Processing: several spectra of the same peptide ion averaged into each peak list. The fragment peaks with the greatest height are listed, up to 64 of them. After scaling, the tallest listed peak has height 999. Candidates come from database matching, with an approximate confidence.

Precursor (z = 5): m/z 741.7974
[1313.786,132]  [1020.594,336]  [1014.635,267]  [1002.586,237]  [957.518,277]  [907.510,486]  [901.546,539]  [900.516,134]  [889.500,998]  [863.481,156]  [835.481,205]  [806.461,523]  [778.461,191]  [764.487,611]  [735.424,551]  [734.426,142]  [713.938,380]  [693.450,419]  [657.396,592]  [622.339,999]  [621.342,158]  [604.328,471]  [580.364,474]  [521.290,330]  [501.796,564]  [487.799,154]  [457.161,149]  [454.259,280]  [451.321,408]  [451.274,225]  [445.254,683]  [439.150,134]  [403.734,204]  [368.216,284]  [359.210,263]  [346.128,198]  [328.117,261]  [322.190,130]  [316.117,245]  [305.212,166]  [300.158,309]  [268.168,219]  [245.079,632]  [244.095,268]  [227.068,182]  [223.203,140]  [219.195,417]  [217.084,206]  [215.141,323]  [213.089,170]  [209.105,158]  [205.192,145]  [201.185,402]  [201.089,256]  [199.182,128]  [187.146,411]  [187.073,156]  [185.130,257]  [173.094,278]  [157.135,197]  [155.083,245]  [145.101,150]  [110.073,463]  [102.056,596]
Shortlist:
#1 [iTRAQ8plex]-SETIATLLAEDETLDENELGEILHAIEK[iTRAQ8plex] [confident]
Modifications: an iTRAQ 8-plex tag on the N-terminus and an iTRAQ 8-plex tag on K28 | Chemical formula: C147[13C]14H266N38[15N]2O58 | Theoretical neutral mass: 3703.9505 Da | Intensity explained: 76% | Bonds covered: 17 of 27 | Protein: Polyribonucleotide nucleotidyltransferase (pnp, P05055) | Location: 275-302
Assignments: 451.321: y1, 580.364: y2, 693.450: y3, 764.487: y4, 901.546: y5, 451.274: y5 2+, 1014.635: y6, 1313.786: y9, 657.396: y9 2+, 713.938: y10 2+, 778.461: y11 2+, 835.481: y12 2+, 957.518: y14 2+, 521.290: b2, 622.339: b3, 735.424: b4, 806.461: b5, 907.510: b6, 1020.594: b7, 604.328: b3-H2O, 889.500: b6-H2O, 1002.586: b7-H2O, 145.101: int AT-CO, 155.083: int AT-H2O, 157.135: int IA-CO, 173.094: int AT, 185.130: int IA, 187.073: int GE, 187.146: int TI-CO, 201.089: int AE, 209.105: int HA, 215.141: int TI, 217.084: int ED-CO, 227.068: int ED-H2O, 244.095: int EN, 245.079: int ED, 300.158: int ELG, 316.117: int AED, 322.190: int LHA, 328.117: int DET-H2O, 346.128: int DET, 102.056: immonium E, 110.073: immonium H, 305.212: tag ion

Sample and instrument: Sample species: Escherichia coli. Peptides were fragmented with HCD.